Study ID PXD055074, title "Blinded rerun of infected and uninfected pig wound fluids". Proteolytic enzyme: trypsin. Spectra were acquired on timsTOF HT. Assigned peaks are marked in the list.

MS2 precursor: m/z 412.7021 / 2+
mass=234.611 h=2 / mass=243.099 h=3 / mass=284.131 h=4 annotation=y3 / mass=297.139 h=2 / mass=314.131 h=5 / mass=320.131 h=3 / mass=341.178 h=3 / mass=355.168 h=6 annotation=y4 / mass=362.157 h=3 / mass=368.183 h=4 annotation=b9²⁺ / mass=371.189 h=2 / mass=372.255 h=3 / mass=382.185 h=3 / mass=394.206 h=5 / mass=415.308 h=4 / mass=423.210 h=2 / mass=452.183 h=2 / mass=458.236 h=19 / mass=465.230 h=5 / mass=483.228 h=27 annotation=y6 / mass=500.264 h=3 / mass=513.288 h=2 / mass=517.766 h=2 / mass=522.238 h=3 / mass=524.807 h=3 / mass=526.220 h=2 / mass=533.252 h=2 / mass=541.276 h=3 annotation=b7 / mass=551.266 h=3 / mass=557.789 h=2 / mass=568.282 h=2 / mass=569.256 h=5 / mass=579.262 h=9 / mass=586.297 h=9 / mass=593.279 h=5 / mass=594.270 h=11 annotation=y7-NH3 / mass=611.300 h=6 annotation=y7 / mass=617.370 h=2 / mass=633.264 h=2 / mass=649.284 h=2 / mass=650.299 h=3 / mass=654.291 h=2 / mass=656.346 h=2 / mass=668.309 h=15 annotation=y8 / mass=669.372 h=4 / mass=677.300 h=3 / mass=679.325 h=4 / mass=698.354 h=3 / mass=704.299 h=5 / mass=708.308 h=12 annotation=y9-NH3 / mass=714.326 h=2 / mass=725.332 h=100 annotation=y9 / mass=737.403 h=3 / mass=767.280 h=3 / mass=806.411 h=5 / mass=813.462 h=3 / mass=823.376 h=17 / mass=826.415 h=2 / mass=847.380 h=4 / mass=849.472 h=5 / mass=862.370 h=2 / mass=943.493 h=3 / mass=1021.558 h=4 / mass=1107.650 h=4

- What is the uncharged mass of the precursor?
  Subtract 1.00728 from the m/z and multiply the result by 2: 823.390 Da.

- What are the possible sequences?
  VGGQAGAHGA (0.99)

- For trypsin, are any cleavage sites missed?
  Zero missed sites.

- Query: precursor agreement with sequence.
  Theoretical m/z 412.7041; mass error -4.9 ppm.

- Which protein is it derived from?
  Hemoglobin subunit alpha (HBA, P01965), residues 17 to 26; the same sequence is also encoded elsewhere (other genes: 1).

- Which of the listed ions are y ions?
  y3, y4, y6, y7, y8 and y9.